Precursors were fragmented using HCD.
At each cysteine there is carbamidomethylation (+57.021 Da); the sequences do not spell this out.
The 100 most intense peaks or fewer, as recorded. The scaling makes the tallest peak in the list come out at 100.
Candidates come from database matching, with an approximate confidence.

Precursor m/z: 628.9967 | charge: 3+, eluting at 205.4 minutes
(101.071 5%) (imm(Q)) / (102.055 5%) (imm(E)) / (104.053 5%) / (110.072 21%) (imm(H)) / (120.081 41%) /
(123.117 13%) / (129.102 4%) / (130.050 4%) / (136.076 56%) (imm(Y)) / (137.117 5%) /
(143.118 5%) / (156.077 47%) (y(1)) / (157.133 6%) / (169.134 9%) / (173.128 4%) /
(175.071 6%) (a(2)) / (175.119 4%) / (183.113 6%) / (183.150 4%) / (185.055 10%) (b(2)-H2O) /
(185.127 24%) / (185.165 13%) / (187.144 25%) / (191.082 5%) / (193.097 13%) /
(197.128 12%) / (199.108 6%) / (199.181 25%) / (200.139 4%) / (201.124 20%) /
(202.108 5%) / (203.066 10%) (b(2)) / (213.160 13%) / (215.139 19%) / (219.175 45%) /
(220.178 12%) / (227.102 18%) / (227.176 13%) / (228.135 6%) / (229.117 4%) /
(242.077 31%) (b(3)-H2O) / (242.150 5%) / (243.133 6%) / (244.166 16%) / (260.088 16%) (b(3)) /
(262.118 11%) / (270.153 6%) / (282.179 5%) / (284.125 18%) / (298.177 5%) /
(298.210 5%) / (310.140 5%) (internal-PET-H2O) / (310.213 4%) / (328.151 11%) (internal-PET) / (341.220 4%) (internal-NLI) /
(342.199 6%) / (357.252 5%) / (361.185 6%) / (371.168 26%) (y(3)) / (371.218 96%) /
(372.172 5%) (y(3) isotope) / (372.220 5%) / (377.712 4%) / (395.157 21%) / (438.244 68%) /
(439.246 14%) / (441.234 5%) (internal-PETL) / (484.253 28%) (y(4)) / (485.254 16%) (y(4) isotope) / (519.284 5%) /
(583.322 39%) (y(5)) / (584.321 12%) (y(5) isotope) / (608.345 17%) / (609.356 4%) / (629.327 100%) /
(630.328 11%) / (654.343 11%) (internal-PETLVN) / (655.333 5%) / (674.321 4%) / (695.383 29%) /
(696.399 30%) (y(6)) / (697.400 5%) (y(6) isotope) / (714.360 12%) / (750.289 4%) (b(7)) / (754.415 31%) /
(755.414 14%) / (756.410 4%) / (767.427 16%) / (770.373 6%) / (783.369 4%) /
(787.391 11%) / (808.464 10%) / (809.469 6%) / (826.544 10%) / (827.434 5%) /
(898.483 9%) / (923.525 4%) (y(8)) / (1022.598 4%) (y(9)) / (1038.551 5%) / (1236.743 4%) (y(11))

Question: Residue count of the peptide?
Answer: 17 residues long.

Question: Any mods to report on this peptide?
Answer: No modifications to list.

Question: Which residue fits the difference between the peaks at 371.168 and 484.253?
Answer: Peak-to-peak difference 113.085; matches leucine or isoleucine (L/I), residue mass 113.084.

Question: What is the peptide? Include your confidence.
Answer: DSGYPETLVNLIVLSQH
Conf.: very strong